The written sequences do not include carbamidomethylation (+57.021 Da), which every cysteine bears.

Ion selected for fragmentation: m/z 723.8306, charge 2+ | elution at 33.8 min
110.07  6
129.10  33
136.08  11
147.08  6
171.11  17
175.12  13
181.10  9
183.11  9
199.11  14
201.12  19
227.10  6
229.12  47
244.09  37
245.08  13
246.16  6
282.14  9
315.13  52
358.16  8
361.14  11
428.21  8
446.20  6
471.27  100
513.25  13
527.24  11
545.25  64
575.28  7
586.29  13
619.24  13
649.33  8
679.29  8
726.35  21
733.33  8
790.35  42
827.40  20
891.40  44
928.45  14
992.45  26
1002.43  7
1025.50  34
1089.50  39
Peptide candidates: {"LDEPTTGM[Oxidation]DPQAR": 0.99}
Modified residues: oxidation on M8 | Elemental formula: C58H95N17O24S | Share of listed intensity explained: 73% | Protein: Retinal-specific phospholipid-transporting ATPase ABCA4 (ABCA4, F1MWM0) | Location: 2092-2104 | Species: Bos taurus | Specificity: one end was not made by the enzyme | Order not shown by the fragments: L1-D2, P10-Q11
Peak assignments: 175.12 [y(1)] | 246.16 [y(2)] | 471.27 [y(4)] | 586.29 [y(5)] | 733.33 [y(6)] | 790.35 [y(7)] | 891.40 [y(8)] | 446.20 [y(8)++] | 992.45 [y(9)] | 1089.50 [y(10)] | 545.25 [y(10)++] | 229.12 [b(2)] | 358.16 [b(3)] | 726.35 [y(7)-CH4SO] | 827.40 [y(8)-CH4SO] | 928.45 [y(9)-CH4SO] | 1025.50 [y(10)-CH4SO] | 513.25 [y(10)-CH4SO++] | 201.12 [a(2)] | 171.11 [internal PT-CO] | 181.10 [internal PT-H2O] | 199.11 [internal PT] | 227.10 [internal EP] | 245.08 [internal DE] | 619.24 [internal PTTGM[Oxidation]D]

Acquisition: Species sampled: Bos taurus. Recorded for this sample: material: rod outer segment membranes. The digestion used trypsin. Instrument and fragmentation method: Orbitrap Exploris 480, HCD.